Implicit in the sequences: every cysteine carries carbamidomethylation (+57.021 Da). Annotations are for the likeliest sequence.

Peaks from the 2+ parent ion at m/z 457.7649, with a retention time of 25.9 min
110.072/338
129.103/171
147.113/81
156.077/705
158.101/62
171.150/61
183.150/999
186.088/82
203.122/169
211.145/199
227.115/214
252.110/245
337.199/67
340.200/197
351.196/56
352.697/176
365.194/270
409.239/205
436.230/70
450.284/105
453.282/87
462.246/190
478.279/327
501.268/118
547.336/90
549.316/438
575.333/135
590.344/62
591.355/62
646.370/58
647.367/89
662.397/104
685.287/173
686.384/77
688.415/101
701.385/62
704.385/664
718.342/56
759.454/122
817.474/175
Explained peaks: 183.150 a2, 156.077 y1, 704.385 y7, 110.072 H immonium, 365.194 int IGGH, 252.110 int GGH, 227.115 y2, 409.239 y8^2, 211.145 b2, 340.200 y3, 462.246 b5, 352.697 y7^2, 817.474 y8, 575.333 b6, 759.454 b8, 688.415 b7, 547.336 a6, 647.367 y6, 453.282 y4, 590.344 y5
Call: PIGGHILAH
How sure: high, 99%
Modified residues: none
Precursor error: +2.0 ppm
Matched intensity: 69%
Backbone bonds with an ion: 8 of 8
Neutral mass: 913.515 Da
Stretches of unproven order: none

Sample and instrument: Sample species: Homo sapiens. Spectra were acquired by HCD fragmentation.